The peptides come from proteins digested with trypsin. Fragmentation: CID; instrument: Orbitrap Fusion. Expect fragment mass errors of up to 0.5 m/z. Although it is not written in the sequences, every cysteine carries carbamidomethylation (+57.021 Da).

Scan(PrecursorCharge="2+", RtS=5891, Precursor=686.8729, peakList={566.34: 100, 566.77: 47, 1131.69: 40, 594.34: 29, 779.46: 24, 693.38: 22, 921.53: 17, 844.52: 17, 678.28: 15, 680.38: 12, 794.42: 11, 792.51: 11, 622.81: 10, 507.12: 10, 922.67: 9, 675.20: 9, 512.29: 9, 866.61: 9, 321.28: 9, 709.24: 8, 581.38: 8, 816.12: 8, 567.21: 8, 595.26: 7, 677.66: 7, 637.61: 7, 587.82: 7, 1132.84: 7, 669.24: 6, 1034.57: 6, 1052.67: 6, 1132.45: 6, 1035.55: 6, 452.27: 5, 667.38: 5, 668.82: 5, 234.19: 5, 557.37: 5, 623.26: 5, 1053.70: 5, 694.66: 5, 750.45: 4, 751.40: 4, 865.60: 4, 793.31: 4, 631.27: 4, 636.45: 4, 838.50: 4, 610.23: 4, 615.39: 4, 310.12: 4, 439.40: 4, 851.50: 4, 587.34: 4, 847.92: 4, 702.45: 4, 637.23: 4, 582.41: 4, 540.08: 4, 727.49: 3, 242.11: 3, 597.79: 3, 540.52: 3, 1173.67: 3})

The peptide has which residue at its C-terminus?
K (lysine).

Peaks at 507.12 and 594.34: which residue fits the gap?
The gap comes to 87.22. The residue that fits is serine (S), residue mass 87.03.

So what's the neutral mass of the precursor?
The expression (m/z − 1.00728) × 2 evaluates to 1371.731 Da.

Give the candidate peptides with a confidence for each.
* AGLPLEVVSWSSK (99%)

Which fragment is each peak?
566.34: y10(2+)
1131.69: y10
594.34: y5
779.46: b8
693.38: y6
921.53: y8
680.38: b7
792.51: y7
622.81: y11(2+)
507.12: y4
922.67: y8+i
866.61: b9
321.28: y3 or b4-H2O
581.38: b6
595.26: y5+i
1052.67: b10
234.19: y2
1053.70: b10+i
793.31: y7+i
582.41: b6+i
242.11: b3